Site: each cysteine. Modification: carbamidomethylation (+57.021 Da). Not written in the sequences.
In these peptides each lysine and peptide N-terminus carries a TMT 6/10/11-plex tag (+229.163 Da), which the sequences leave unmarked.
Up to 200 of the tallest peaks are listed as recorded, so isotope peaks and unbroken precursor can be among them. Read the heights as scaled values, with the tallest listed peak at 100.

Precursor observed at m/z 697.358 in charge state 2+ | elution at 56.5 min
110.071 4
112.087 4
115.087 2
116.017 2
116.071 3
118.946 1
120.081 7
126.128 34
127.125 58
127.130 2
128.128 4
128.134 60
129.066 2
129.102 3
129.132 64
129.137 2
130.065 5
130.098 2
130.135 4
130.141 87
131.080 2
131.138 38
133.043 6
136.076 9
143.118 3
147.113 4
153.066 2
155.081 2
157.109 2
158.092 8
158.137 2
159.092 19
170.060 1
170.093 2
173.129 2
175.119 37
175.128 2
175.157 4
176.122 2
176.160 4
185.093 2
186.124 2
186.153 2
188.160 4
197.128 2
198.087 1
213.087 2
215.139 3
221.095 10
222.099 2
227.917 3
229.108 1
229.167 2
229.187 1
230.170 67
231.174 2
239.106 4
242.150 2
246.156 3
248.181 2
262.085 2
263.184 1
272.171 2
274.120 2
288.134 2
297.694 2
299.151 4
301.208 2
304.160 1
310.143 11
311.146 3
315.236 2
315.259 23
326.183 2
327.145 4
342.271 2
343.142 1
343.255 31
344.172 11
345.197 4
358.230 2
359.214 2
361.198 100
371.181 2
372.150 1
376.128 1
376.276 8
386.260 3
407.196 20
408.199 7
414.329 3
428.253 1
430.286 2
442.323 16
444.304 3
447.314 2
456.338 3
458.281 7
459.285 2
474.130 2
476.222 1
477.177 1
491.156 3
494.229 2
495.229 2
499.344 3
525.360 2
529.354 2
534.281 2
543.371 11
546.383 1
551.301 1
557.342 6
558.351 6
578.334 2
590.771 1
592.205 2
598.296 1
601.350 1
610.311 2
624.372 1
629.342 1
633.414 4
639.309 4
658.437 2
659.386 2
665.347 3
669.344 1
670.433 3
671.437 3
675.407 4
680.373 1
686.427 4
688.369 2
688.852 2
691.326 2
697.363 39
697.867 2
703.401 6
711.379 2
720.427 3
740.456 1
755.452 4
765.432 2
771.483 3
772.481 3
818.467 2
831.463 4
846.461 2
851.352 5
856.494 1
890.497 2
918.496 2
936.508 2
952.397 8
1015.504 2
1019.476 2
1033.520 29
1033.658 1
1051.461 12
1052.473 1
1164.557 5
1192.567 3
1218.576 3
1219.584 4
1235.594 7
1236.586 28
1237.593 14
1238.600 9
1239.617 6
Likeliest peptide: IVTCQSDWR
Est. probability: 99%
Calculated monoisotopic mass: 1392.7023 Da
Explained intensity: 67%
Cleavages seen: 8 of 8
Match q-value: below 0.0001
Protein match: Transmembrane protein 87A (TMEM87A, Q8NBN3)
Residues: 428-436
Measured neutral mass: 1392.701 Da
Annotation:
immonium R-NH3: 112.09
reporter ion: 126.13
reporter ion: 127.13
reporter ion: 127.13
reporter ion: 128.13
reporter ion: 128.13
reporter ion: 129.13
reporter ion: 129.14
reporter ion: 130.14
reporter ion: 130.14
reporter ion: 131.14
immonium C(cam): 133.04
y1-H2O: 157.11
y1-NH3: 158.09
immonium W: 159.09
y1: 175.12
y1 isotope: 176.12
whole tag: 230.17
whole tag isotope: 231.17
int(TC): 262.09
a1: 315.26
b1: 343.26
y2-NH3: 344.17
y2: 361.20
int(CQS): 376.13
a2: 414.33
b2: 442.32
y3: 476.22
int(TCQS): 477.18
int(CQSD): 491.16
b3-H2O: 525.36
b3: 543.37
a4: 675.41
precursor-NH3++: 688.85
precursor++: 697.36
precursor++ isotope: 697.87
b4: 703.40
b5: 831.46
y6: 851.35
a6: 890.50
b6: 918.50
y7: 952.40
b7-H2O: 1015.50
b7: 1033.52
y8: 1051.46
y8 isotope: 1052.47

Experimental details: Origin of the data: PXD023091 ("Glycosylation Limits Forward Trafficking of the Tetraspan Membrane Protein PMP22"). organism=Homo sapiens. Digestion was done with trypsin. Frag. method: HCD.